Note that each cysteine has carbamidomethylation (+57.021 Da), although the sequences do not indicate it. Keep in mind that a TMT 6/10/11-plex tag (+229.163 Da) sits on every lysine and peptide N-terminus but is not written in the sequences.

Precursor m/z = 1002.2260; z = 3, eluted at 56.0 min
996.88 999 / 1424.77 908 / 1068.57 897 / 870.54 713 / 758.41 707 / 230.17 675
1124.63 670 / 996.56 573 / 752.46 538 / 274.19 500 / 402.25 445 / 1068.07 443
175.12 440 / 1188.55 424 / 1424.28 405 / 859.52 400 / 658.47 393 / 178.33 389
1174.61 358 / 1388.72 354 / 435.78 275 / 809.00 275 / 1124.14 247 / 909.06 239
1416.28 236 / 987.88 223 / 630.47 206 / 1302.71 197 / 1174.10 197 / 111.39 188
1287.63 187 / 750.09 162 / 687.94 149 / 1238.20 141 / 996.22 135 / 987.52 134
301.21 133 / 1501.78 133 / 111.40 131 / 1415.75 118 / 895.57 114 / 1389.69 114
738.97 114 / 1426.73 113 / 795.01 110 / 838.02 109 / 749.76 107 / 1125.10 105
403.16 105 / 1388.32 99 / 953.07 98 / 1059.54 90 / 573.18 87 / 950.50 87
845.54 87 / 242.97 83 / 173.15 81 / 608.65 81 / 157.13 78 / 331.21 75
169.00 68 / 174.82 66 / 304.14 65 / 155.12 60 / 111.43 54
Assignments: 175.12 is y1, 274.19 is y2, 331.21 is y3, 402.25 is y4, 758.41 is y7, 1188.55 is y11, 1287.63 is y12, 1068.07 is y17++, 1174.10 is y19++, 301.21 is b1, 658.47 is b2, 870.54 is b4, 435.78 is b4++, 687.94 is b6++, 752.46 is b7++, 809.00 is b8++, 859.52 is b9++, 909.06 is b10++, 1124.14 is b14++, 630.47 is a2, 996.22 is parent-H2O+++, 996.56 is parent-NH3+++, 230.17 is whole tag, 1068.57 is y17++ isotope, 1174.61 is y19++ isotope
Putative peptide: AKPDFKELTVSNNDINEAGVR
Assignment confidence: 0.99
Not ruled out: none
PTMs: only the fixed ones
Theoretical neutral mass: 3003.6598 Da
Backbone bonds with an ion: 13 of 20
Protein: Ribonuclease inhibitor (RNH1, P13489)
Residues: 168-188

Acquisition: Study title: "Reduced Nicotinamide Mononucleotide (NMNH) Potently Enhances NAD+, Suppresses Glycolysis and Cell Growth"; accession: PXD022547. The origin of the sample is Homo sapiens. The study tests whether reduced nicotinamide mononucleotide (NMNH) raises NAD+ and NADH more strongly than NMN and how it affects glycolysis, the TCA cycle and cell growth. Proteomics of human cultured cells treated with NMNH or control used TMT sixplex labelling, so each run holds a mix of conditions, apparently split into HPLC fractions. Sample details: material: cultured cells. Proteolytic enzyme: trypsin. Fragmentation by HCD; spectra measured on Orbitrap Fusion Lumos.